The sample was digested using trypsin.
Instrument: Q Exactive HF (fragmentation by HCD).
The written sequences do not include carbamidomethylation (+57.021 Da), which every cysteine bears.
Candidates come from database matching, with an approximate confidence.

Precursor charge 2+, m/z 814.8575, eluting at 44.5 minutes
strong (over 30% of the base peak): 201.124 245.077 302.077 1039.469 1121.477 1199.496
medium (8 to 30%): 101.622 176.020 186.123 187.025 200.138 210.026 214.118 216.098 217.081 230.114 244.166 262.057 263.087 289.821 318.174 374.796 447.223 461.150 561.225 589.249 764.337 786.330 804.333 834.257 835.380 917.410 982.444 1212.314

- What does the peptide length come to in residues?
  It has 15 residues.

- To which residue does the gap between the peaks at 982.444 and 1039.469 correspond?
  The residue matching the gap of 57.025 is glycine (G), residue mass 57.021.

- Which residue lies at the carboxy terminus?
  Lysine, symbol K.

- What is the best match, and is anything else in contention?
  LSTQCGFASTEEGNK - 90%

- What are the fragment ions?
  b2 (201.124), y3 (318.174), y4 (447.223), y7 (764.337), y8 (835.380), y9 (982.444), y10 (1039.469), y11 (1199.496)

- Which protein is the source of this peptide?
  5-methyltetrahydropteroyltriglutamate--homocysteine methyltransferase (BSQ50_09855, A0A3Q8CVB4, Liquorilactobacillus nagelii), residues 340 to 354 (other genes whose proteins hold it: 1).

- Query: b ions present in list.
  b2.

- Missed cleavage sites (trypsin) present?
  Missed sites: 0.